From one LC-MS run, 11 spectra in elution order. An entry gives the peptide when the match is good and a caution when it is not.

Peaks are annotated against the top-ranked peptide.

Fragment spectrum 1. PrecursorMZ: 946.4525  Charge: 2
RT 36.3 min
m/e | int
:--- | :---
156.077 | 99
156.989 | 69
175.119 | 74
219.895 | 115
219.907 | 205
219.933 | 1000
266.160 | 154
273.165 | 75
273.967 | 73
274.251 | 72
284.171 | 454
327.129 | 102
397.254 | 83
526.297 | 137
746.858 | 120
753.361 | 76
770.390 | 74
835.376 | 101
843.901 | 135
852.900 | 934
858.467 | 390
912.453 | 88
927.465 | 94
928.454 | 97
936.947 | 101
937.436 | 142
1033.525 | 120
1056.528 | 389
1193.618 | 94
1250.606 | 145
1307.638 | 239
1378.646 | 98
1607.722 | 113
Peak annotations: y2-H2O at 266.16; y2 at 284.17; internal-PDN at 327.13; y3 at 397.25; y4 at 526.30; y14 2+ at 746.86; y16 2+ at 852.90; p-H2O 2+ at 936.95; p-NH3 2+ at 937.44; y9 at 1056.53; y11 at 1250.61; y12 at 1307.64; b16 at 1607.72
Peptide candidates:
1) VSPDNAGGHSTVQDELHK at M+1 | 99%
PTMs: none | Molecular formula: C78H123N25O30 | Theoretical neutral mass: 1889.8868 Da | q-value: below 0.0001 | Protein's organism: Drosophila melanogaster

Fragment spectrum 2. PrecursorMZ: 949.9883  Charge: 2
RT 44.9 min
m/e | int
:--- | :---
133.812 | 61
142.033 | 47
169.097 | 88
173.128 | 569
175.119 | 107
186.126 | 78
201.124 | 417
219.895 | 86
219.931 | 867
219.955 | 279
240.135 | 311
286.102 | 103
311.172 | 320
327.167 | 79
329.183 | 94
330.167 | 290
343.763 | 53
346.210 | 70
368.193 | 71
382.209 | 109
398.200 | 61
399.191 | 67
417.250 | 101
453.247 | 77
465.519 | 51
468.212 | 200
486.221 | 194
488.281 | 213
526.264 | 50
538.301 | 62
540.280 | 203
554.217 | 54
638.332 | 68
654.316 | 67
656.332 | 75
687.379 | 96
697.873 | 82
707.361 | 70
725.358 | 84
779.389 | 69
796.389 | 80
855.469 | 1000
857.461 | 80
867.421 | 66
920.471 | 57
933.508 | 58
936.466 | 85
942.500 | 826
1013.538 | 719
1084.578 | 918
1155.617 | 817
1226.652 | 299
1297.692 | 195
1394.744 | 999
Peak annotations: internal-PA at 169.10; a2 at 173.13; b2 at 201.12; internal-PAA at 240.14; internal-PAAA at 311.17; internal-SPAA at 327.17; y3-NH3 at 329.18; b3 at 330.17; y3 at 346.21; internal-PAAQ at 368.19; internal-PAAAA at 382.21; b4-H2O at 399.19; y4 at 417.25; internal-PAAAAA at 453.25; b5-H2O at 486.22; y5 at 488.28; b7-H2O at 654.32; y7 at 687.38; y16 2+ at 697.87; b9-H2O at 796.39; y9 at 855.47; b10-H2O at 867.42; y10 at 942.50; y11 at 1013.54; y12 at 1084.58; y13 at 1155.62; y14 at 1226.65; y15 at 1297.69; y16 at 1394.74
Peptide candidates:
1) SIESSPAAAAASPAAQAAQAK at M+1 | 99%
PTMs: none | Molecular formula: C79H132N24O30 | Theoretical neutral mass: 1896.9541 Da | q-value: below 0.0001 | Protein's organism: Drosophila melanogaster

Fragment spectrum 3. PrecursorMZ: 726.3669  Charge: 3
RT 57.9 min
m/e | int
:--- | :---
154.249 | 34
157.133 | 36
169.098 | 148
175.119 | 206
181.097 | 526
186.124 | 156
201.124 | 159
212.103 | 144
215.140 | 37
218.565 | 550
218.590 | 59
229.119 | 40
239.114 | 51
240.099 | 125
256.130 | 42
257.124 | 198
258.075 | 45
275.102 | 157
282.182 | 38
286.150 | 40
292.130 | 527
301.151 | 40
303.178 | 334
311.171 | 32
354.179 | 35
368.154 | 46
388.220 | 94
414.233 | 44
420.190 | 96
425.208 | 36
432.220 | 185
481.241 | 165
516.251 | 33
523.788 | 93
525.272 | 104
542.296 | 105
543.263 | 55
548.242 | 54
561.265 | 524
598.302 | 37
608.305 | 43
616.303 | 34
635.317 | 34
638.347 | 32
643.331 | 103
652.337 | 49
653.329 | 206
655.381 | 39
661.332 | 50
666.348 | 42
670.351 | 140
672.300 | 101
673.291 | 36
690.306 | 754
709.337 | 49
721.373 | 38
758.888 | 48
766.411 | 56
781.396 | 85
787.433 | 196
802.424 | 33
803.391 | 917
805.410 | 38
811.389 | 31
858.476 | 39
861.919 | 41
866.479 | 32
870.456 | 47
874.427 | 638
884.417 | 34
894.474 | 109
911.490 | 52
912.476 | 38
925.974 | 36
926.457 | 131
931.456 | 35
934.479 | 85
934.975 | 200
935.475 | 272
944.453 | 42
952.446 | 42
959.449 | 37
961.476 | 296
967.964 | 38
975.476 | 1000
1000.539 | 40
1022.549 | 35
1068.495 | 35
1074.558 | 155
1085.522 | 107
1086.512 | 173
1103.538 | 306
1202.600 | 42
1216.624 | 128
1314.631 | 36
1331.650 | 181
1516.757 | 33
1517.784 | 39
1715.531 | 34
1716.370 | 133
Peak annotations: y1 at 175.12; internal-DI-CO at 201.12; internal-DI at 229.12; internal-QQ at 257.12; b2-NH3 at 275.10; y2-NH3 at 286.15; b2 at 292.13; internal-K[+57.0215]D at 301.15; y2 at 303.18; internal-LK[+57.0215]D at 414.23; b3 at 420.19; y3 at 432.22; b7 2+ at 481.24; internal-QLK[+57.0215]D at 542.30; b4 at 548.24; y4 at 561.27; b10 2+ at 652.34; b5 at 661.33; y5-H2O at 672.30; y5 at 690.31; y12 2+ at 758.89; y6 at 803.39; y14-H2O 2+ at 870.46; y7 at 874.43; y15-H2O 2+ at 934.48; y15-NH3 2+ at 934.98; y15-NH3 2+ M+1 at 935.48; b7-NH3 at 944.45; b7 at 961.48; y8 at 975.48; b8 at 1074.56; y9-H2O at 1085.52; y9-NH3 at 1086.51; y9 at 1103.54; y10 at 1216.62; y11-NH3 at 1314.63; y11 at 1331.65; y12 at 1516.76
Peptide candidates:
1) YQQQLK[+57.0215]DIQTALEEEQR | 90%
PTMs: carbamidomethylation on K6 | Molecular formula: C92H149N27O34 | Theoretical neutral mass: 2176.0760 Da | Error: +1.3 ppm | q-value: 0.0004

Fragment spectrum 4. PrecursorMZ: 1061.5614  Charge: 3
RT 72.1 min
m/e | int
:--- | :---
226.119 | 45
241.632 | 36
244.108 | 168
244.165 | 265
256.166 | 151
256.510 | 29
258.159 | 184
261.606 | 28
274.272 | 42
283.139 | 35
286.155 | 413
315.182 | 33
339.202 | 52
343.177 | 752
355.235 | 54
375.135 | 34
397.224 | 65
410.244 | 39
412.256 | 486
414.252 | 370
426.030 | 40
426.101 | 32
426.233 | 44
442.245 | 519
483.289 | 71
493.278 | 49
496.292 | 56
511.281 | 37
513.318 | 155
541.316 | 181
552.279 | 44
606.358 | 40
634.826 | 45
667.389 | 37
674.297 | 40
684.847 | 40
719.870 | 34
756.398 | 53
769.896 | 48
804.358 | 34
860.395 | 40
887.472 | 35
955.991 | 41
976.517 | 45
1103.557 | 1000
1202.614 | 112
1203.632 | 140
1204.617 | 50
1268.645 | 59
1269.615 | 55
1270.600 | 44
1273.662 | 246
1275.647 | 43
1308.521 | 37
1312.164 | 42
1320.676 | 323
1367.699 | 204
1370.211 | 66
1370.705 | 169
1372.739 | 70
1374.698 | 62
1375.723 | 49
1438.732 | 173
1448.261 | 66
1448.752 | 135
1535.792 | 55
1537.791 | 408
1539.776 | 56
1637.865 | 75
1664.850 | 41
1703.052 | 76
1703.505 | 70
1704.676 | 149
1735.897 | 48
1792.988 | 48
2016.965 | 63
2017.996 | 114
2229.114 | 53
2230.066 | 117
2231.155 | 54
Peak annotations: internal-WG at 244.11; y2 at 244.17; internal-GVV at 256.17; a2 at 258.16; b2 at 286.16; a3 at 315.18; internal-PLQ at 339.20; b3 at 343.18; y4 at 412.26; a4 at 414.25; b4 at 442.25; y5 at 483.29; a5 at 513.32; b5 at 541.32; y10 2+ at 552.28; y7 at 756.40; y10 at 1103.56; y11 at 1202.61; b23-NH3 2+ at 1204.62; y12 at 1273.66; y25-NH3 2+ at 1312.16; y25 2+ at 1320.68; y26 2+ at 1370.21; y26 2+ M+1 at 1370.71; y13 at 1372.74; y28 2+ at 1448.26; y28 2+ M+1 at 1448.75; y14 at 1535.79; y15 at 1664.85; y16 at 1735.90; y19 at 2016.97
Peptide candidates:
1) VWGVVPLQATIGSHAEYVAVPSYC[+57.0215]LAPAPK at M+2 | 99%
PTMs: carbamidomethylation on C24 | Molecular formula: C148H226N36O40S | Theoretical neutral mass: 3179.6478 Da | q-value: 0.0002 | Protein's organism: Drosophila melanogaster

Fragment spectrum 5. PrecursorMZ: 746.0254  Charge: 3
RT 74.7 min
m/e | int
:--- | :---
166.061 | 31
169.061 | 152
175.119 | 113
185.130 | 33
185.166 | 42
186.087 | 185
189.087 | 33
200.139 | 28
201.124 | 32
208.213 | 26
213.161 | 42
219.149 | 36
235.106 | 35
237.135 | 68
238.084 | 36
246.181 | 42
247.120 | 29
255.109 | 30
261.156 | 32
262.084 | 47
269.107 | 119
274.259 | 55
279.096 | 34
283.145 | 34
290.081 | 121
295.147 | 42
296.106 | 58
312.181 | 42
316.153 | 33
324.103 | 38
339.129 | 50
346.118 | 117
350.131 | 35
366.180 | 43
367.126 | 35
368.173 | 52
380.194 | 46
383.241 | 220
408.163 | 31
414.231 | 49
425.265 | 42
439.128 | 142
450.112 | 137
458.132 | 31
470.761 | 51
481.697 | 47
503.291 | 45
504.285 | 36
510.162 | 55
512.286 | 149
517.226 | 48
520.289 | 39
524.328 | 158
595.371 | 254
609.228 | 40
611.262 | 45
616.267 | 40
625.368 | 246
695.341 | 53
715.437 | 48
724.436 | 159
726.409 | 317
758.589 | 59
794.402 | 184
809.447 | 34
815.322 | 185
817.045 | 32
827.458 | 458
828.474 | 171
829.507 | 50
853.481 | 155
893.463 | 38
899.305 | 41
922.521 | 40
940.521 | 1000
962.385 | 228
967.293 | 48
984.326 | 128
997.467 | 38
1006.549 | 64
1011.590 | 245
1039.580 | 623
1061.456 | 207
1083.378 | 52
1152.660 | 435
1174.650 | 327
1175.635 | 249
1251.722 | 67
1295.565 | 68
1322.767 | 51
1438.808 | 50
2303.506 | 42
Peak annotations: b2-NH3 at 169.06; internal-VI-CO at 185.17; b2 at 186.09; internal-VI at 213.16; internal-HV at 237.14; y2 at 246.18; internal-C[+57.0215]E-CO at 262.08; internal-YD at 279.10; internal-C[+57.0215]E at 290.08; internal-C[+57.0215]Y-CO at 296.11; internal-VSE at 316.15; internal-C[+57.0215]Y at 324.10; b3 at 346.12; internal-EHV at 366.18; internal-LEH at 380.19; y3 at 383.24; internal-C[+57.0215]YD at 439.13; internal-C[+57.0215]EC[+57.0215] at 450.11; b4-NH3 at 458.13; y8 2+ at 470.76; y4 at 512.29; y9 2+ at 520.29; y5 at 625.37; y6 at 724.44; y7 at 853.48; y8 at 940.52; b8-NH3 at 967.29; b8 at 984.33; y9 at 1039.58; b9 at 1083.38; y10 at 1152.66; y11 at 1251.72; b11 at 1295.57; y12 at 1322.77
Peptide candidates:
1) ANC[+57.0215]EC[+57.0215]YDAVIVSEVLEHVK at M+1 | 90%
PTMs: carbamidomethylation on C3 and carbamidomethylation on C5 | Molecular formula: C95H151N25O33S2 | Theoretical neutral mass: 2234.0348 Da | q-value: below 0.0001 | Protein's organism: Drosophila melanogaster

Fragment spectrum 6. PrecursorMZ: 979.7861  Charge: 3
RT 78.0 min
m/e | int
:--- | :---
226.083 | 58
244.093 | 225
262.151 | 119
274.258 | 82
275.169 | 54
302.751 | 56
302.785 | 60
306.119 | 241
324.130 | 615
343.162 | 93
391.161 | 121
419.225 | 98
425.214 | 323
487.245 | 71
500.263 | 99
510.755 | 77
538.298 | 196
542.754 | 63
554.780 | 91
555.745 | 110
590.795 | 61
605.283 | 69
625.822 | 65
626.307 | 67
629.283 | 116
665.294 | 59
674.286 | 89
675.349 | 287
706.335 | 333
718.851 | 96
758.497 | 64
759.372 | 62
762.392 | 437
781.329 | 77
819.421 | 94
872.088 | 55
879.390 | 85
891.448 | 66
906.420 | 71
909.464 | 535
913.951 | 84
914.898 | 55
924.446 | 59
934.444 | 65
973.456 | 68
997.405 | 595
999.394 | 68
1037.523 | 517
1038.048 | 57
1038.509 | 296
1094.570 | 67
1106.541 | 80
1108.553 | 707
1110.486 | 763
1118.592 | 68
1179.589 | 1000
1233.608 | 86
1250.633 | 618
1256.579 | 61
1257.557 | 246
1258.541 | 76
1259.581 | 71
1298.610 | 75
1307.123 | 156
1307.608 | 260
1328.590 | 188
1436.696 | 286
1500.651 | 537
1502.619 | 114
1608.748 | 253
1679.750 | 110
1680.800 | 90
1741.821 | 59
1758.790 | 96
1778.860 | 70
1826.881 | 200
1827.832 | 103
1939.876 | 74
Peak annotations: internal-AGD at 244.09; y2 at 262.15; b3-H2O at 306.12; b3 at 324.13; internal-FAGD at 391.16; y3 at 425.21; y8-NH3 2+ at 510.76; y4 at 538.30; y9 2+ at 554.78; b10 2+ at 555.75; y11 2+ at 625.82; b11 2+ at 629.28; internal-PC[+57.0215]SLTD at 674.29; y5 at 675.35; y12 2+ at 718.85; y6 at 762.39; b7 at 781.33; b16 2+ at 879.39; y7-H2O at 891.45; y7 at 909.46; y16 2+ at 913.95; b17 2+ at 914.90; p-H2O 3+ at 973.46; b9 at 997.41; y8 at 1037.52; y9 at 1108.55; b10 at 1110.49; y10 at 1179.59; y11-NH3 at 1233.61; y11 at 1250.63; b23 2+ at 1256.58; b11 at 1257.56; y23-NH3 2+ at 1298.61; y23 2+ at 1307.12; b12 at 1328.59; y12 at 1436.70; b14 at 1500.65; y14 at 1608.75; y16 at 1826.88
Peptide candidates:
1) DAHPC[+57.0215]SLTDIFAGDWAAAQFSHLYSR at M+1 | 99%
PTMs: carbamidomethylation on C5 | Molecular formula: C131H186N36O40S | Theoretical neutral mass: 2935.3348 Da | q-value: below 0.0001 | Protein's organism: Drosophila melanogaster

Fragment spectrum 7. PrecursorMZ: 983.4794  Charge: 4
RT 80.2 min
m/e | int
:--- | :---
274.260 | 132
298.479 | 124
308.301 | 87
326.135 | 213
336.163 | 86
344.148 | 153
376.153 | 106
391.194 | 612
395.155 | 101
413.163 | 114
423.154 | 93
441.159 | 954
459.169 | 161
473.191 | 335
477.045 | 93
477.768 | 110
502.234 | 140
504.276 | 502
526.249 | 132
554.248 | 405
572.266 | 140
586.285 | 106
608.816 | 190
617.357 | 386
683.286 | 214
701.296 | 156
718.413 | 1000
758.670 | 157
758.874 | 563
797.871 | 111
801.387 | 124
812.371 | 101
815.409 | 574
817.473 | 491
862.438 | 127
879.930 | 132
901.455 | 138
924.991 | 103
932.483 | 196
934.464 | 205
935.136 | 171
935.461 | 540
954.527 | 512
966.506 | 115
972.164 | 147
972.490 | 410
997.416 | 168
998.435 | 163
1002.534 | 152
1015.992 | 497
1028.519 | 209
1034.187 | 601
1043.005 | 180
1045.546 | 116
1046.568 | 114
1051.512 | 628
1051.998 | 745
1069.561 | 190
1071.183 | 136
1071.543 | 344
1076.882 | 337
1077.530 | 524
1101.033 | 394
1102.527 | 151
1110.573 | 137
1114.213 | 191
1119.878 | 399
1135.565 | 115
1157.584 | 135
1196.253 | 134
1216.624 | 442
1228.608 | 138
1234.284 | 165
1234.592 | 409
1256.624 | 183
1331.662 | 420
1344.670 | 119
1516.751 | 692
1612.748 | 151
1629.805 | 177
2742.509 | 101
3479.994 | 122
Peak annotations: b3-H2O at 326.14; b3 at 344.15; y3 at 391.19; b4-H2O at 441.16; b4 at 459.17; internal-DDLE at 473.19; y8 2+ at 477.77; y4 at 504.28; b5-H2O at 554.25; b5 at 572.27; y10 2+ at 608.82; y5 at 617.36; b6-H2O at 683.29; b6 at 701.30; y6 at 718.41; y13 2+ at 758.87; y14 2+ at 815.41; y7 at 817.47; y23 3+ at 862.44; y15 2+ at 879.93; y25 3+ at 934.46; y16-NH3 2+ at 935.46; y8 at 954.53; y26 3+ at 972.16; y26 3+ M+1 at 972.49; b8-H2O at 997.42; y18 2+ at 1015.99; y27 3+ at 1034.19; y19-NH3 2+ at 1043.01; y19 2+ at 1051.51; y9 at 1069.56; b28 3+ at 1071.18; y28 3+ at 1076.88; y20 2+ at 1101.03; y29 3+ at 1119.88; y30 3+ at 1157.58; y10 at 1216.62; y32 3+ at 1234.28; y11 at 1331.66; y13 at 1516.75; y14 at 1629.81
Peptide candidates:
1) EVDDLEQWITDREVVAGSQELGQDFDHVTLLSER at M+2 | 99%
PTMs: none | Molecular formula: C169H262N46O62 | Theoretical neutral mass: 3927.8763 Da | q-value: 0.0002

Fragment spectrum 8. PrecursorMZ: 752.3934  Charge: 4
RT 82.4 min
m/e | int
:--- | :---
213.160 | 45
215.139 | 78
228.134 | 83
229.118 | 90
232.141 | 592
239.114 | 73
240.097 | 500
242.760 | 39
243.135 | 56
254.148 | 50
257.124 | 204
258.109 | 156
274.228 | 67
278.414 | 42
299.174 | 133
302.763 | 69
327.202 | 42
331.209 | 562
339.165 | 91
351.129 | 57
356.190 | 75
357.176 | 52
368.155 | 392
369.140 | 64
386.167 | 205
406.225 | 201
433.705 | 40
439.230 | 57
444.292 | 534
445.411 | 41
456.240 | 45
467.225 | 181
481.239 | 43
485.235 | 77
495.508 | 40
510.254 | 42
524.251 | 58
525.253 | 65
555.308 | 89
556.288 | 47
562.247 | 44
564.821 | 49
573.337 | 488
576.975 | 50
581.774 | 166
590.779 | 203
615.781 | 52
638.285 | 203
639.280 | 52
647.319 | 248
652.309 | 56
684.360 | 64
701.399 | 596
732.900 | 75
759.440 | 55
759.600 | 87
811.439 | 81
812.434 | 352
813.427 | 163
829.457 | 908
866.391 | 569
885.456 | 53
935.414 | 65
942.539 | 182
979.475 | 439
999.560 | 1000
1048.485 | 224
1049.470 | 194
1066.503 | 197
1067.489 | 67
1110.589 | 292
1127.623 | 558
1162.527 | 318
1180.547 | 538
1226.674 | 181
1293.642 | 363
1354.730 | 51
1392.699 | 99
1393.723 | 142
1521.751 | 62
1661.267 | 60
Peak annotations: internal-LV at 213.16; a2 at 215.14; internal-NL at 228.13; internal-LD at 229.12; y2 at 232.14; internal-EQ-H2O at 240.10; b2 at 243.14; internal-QQ at 257.12; internal-EQ at 258.11; internal-QGI at 299.17; internal-NLV at 327.20; y3 at 331.21; internal-VEQ-H2O at 339.17; internal-VEQ at 357.18; internal-EQQ-H2O at 368.16; internal-EQQ at 386.17; y7-H2O 2+ at 406.23; b7 2+ at 433.71; y4 at 444.29; b8-H2O 2+ at 481.24; internal-VEQQ at 485.24; y10-H2O 2+ at 555.31; y5 at 573.34; b10-H2O 2+ at 581.77; b10 2+ at 590.78; b5 at 638.29; b11 2+ at 647.32; y6-NH3 at 684.36; y6 at 701.40; y13-H2O 2+ at 732.90; y7-H2O at 811.44; y7-NH3 at 812.43; y7 at 829.46; b7 at 866.39; y8 at 942.54; b8 at 979.48; y9 at 999.56; b9-H2O at 1048.49; b9 at 1066.50; y10-NH3 at 1110.59; y10 at 1127.62; b10-H2O at 1162.53; b10 at 1180.55; y11 at 1226.67; b11 at 1293.64; y12 at 1354.73; b12 at 1392.70; b13 at 1521.75
Peptide candidates:
1) IEEHELDLSNLVEQQVQGIQQEIVGR at M+3 | 98%
PTMs: none | Molecular formula: C128H211N37O46 | Theoretical neutral mass: 3002.5309 Da | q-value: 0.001 | Protein's organism: Drosophila melanogaster

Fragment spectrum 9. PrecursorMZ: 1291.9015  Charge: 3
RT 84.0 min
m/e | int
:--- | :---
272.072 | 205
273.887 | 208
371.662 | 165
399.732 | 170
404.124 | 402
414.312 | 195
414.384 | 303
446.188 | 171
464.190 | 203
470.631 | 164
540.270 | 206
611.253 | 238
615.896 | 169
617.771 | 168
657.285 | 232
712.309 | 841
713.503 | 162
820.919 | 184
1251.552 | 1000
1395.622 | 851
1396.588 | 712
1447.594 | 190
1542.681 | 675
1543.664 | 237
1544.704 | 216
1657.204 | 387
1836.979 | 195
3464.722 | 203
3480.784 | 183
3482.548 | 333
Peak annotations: y3-H2O at 446.19; y3 at 464.19; y4 at 611.25; y10-NH3 2+ at 617.77; y5 at 712.31; y10 at 1251.55; y12 at 1395.62; b13 at 1447.59; y13 at 1542.68
Peptide candidates:
1) WENPLM[+15.9949]GWASSGDPLSNMN[+0.9840]VQFGSPEEAITFC[+57.0215]ER | 20%
2) WENPLM[+15.9949]GWASSGDPLSN[+0.9840]MNVQFGSPEEAITFC[+57.0215]ER | 20%
3) WENPLM[+15.9949]GWASSGDPLSNMNVQFGSPEEAITFC[+57.0215]ER at M+1 | 10%
Either deamidation, or the instrument picked a heavier isotope.

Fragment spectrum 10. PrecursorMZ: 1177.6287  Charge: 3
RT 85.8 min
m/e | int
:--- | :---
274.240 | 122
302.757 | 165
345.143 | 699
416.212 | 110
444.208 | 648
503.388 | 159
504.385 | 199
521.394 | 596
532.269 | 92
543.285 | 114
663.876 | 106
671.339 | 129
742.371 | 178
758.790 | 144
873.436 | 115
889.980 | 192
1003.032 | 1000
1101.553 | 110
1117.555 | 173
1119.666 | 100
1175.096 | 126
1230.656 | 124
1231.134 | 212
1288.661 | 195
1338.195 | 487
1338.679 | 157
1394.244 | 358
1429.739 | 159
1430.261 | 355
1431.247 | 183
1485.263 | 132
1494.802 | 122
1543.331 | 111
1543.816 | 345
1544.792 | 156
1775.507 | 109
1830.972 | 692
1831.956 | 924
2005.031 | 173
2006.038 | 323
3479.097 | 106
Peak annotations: b3 at 345.14; b4 at 444.21; b5 at 543.29; b6 at 671.34; b7 at 742.37; y15 2+ at 889.98; y17 2+ at 1003.03; y21 2+ at 1231.13; y22 2+ at 1288.66; y23 2+ at 1338.20; y25 2+ at 1430.26; y26-H2O 2+ at 1485.26; y27 2+ at 1543.82; y17 at 2005.03; y17 M+1 at 2006.04
Peptide candidates:
1) TDQVVQALVDLIN[+0.9840]DPEPEHPLRAELAEEFLK at M+1 | 50%
2) TDQVVQALVDLINDPEPEHPLRAELAEEFLK at M+2 | 40%
Either deamidation, or the instrument picked a heavier isotope.
Protein's organism: Drosophila melanogaster

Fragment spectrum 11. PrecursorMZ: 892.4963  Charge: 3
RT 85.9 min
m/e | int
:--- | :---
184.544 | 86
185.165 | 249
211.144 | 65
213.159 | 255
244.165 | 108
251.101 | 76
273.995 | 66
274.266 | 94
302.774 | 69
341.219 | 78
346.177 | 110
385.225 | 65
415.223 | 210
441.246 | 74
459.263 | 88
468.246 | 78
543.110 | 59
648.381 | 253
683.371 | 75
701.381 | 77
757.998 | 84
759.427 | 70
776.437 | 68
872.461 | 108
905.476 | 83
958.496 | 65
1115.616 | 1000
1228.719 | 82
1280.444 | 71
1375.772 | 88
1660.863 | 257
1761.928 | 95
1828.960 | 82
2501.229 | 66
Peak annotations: a2 at 185.17; internal-LP at 211.14; b2 at 213.16; y2 at 244.17; b3 at 341.22; internal-PFT at 346.18; internal-PLEQ at 468.25; y6 at 648.38; internal-PFTLLE at 701.38; y7 at 776.44; y15-H2O 2+ at 872.46; y8 at 905.48; y10 at 1115.62; y11 at 1228.72; y12 at 1375.77; y15 at 1761.93
Peptide candidates:
1) VLQPFTLLEQEFLPLEQPLGHPK at M+2 | 90%
PTMs: none | Molecular formula: C127H197N29O34 | Theoretical neutral mass: 2672.4578 Da | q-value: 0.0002

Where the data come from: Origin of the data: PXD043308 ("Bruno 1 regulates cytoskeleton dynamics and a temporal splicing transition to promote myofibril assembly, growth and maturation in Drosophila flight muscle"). Derived from Drosophila melanogaster. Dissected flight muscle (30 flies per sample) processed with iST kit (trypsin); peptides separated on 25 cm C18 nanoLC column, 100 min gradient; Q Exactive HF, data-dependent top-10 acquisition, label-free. Sample details: material: flight muscle. Proteins were subjected to digestion with trypsin. Fragment spectra were generated by HCD and measured on Q Exactive HF.